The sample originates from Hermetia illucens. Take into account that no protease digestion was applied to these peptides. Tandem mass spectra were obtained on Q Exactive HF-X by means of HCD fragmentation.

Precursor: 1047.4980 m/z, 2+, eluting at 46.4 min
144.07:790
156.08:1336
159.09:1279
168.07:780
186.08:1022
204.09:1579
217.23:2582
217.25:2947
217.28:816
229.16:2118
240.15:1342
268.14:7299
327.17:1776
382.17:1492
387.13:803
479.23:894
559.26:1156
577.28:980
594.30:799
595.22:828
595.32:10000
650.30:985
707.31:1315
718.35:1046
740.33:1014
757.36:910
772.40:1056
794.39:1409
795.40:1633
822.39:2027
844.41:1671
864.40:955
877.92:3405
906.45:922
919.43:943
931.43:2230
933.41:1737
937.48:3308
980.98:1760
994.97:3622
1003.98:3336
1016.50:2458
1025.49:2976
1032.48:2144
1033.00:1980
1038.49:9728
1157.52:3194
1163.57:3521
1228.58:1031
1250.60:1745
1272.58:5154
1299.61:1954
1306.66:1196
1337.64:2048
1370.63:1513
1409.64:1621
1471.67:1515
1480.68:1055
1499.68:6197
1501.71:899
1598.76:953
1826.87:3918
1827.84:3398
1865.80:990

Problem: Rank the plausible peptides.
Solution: [Gln->pyro-Glu]-QRPTQYSSPEAAAEVRSFS
Estimated probability: 0.99

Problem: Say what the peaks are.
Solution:
  240.15 a2+
  268.14 b2+
  327.17 internal-PTQ
  479.23 y4-NH3+
  577.28 b5-NH3+
  594.30 b5+
  595.32 y5+
  650.30 b12++
  740.33 b6-NH3+
  757.36 b6+
  795.40 y7+
  877.92 b16++
  931.43 b8+
  937.48 y9+
  994.97 b18++
  1038.49 prec-H2O++
  1157.52 b10+
  1163.57 y11+
  1228.58 b11+
  1250.60 y12+
  1299.61 b12+
  1337.64 y13+
  1370.63 b13+
  1499.68 b14+
  1598.76 b15+
  1826.87 y17+

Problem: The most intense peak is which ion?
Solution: The peak at m/z 595.32 is the ion y5+, which here means the last 5 residues (VRSFS), charge 1+.

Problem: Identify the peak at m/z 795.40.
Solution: The peak at m/z 795.40 is y7+: the last 7 residues (AEVRSFS), charge 1+.